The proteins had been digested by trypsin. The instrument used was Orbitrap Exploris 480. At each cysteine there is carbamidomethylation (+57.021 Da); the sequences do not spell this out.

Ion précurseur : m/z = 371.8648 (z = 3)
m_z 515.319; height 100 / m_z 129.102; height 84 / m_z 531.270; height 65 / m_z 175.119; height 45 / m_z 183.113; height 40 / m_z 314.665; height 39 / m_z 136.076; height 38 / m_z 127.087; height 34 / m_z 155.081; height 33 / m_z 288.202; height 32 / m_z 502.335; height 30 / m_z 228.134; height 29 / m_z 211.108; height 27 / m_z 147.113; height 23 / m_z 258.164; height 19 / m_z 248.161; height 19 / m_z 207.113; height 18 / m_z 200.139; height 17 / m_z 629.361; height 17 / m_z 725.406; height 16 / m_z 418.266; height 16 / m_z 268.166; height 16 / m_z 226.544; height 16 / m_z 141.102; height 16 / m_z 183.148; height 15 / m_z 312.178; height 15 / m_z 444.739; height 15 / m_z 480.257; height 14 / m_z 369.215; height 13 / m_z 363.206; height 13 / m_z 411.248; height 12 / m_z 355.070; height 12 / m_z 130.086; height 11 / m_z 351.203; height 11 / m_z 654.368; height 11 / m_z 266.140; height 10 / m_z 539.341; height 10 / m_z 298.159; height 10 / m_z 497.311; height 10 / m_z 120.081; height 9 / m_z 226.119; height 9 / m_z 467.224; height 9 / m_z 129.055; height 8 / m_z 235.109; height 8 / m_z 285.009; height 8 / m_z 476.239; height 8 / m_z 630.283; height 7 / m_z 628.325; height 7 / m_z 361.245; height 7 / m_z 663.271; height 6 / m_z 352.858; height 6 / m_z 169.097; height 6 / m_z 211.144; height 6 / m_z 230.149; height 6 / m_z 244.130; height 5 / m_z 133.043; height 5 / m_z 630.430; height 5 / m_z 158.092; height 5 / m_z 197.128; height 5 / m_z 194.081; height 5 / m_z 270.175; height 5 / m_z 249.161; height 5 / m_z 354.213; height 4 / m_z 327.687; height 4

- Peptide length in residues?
  Length: 10 residues.

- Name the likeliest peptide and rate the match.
  GPAYADKVHR (confidence 0.99)

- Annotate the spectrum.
  - 127.087: a2+
- 136.076: imm(Y)
- 155.081: b2+
- 158.092: y1-NH3+
- 175.119: y1+
- 226.119: b3+
- 270.175: y4++
- 312.178: y2+
- 327.687: y5++
- 352.858: y9+++
- 363.206: y6++
- 411.248: y3+
- 444.739: y7++
- 480.257: y8++
- 539.341: y4+
- 654.368: y5+
- 725.406: y6+